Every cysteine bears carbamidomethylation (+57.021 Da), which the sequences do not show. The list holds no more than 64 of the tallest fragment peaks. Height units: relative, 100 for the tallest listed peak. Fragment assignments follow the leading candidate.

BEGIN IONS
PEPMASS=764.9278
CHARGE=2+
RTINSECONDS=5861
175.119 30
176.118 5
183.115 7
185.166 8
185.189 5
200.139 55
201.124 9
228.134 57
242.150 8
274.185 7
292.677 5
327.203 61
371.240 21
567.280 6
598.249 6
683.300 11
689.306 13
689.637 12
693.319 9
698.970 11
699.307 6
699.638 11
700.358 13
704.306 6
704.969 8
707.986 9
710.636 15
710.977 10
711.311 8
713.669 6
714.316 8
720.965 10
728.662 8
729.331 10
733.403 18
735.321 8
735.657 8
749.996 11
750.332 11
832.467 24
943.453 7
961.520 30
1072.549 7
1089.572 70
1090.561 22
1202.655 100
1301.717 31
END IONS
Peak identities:
274.19: y2
371.24: y3
733.40: y6
832.47: y7
961.52: y8
1089.57: y9
1202.66: y10
1301.72: y11
228.13: b2
327.20: b3
1072.55: y9-NH3
200.14: a2
242.15: internal-LQ
ID: NLVLQEVNTFPRV
Probability: 99%
Explained intensity: 59%; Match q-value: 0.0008; Source protein: mitogen-activated protein kinase (RvY_14333-1, A0A1D1VY89); Protein positions: 362-374; Taxon: Ramazzottius varieornatus; Stretches of unproven order: N1-L2, N8-F10, R12-V13

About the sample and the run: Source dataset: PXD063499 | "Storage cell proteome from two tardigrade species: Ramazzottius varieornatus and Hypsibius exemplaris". The study covers Ramazzottius varieornatus and Hypsibius exemplaris. Sample conditions: material: storage cells; treatment: starved 48 h. Protein cleavage by trypsin. The instrument in this experiment was Orbitrap Exploris 480; ions were fragmented by HCD.